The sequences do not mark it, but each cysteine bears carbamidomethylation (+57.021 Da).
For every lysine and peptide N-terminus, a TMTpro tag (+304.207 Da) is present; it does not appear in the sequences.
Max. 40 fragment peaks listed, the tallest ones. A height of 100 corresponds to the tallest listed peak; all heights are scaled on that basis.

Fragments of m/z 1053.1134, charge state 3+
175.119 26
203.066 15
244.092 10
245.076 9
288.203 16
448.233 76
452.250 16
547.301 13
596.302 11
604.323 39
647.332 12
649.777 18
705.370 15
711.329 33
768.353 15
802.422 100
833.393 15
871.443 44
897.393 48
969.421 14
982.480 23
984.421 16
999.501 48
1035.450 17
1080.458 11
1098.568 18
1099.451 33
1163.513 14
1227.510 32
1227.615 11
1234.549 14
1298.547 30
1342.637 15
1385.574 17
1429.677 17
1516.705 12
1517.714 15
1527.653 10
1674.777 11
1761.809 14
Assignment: M[Oxidation]GSDGESDQASGTSSDEVQS[Phospho]PTGVCLR [99%]
Mods: oxidation on M1 and phosphorylation on S20 | Chemical formula: C114[13C]7H199N34[15N]2O56PS2 | Theoretical neutral mass: 3156.3185 Da | Precursor mass error: -0.0 ppm | Share of listed intensity explained: 96% | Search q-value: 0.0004 | Species: Homo sapiens | Neutral mass: 3156.318 Da | Residues whose order the peaks leave open: G2-S3, G12-S14, S15-Q19
Assigned peaks: y1 at 175.12, int SD at 203.07, int DQ at 244.09, int DE at 245.08, y2 at 288.20, y3 at 448.23, b1 at 452.25, y4 at 547.30, b3 at 596.30, y5 at 604.32, b4-CH4SO at 647.33, y6 at 705.37, b4 at 711.33, b5 at 768.35, y7 at 802.42, b6-CH4SO at 833.39, y8-H3PO4 at 871.44, b6 at 897.39, y8 at 969.42, b7 at 984.42, y9-H3PO4 at 999.50, b8-CH4SO at 1035.45, y9-NH3 at 1080.46, y10-H3PO4 at 1098.57, b8 at 1099.45, b9-CH4SO at 1163.51, b9 at 1227.51, y11-H3PO4 at 1227.62, b10-CH4SO at 1234.55, b10 at 1298.55, y12-H3PO4 at 1342.64, b11 at 1385.57, y13-H3PO4 at 1429.68, y14-H3PO4 at 1516.71, y14-H3PO4 M+1 at 1517.71, y13 at 1527.65, y16-H3PO4 at 1674.78, y17-H3PO4 at 1761.81

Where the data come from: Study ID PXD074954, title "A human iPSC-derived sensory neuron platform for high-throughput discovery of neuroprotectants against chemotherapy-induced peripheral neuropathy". Sampled organism(s): Homo sapiens. The sample: run type: fraction series; extract: Fe-NTA phosphopeptide enrichment; fraction: 17. The digesting enzyme was trypsin. MS instrument: Orbitrap Ascend | fragmentation: HCD.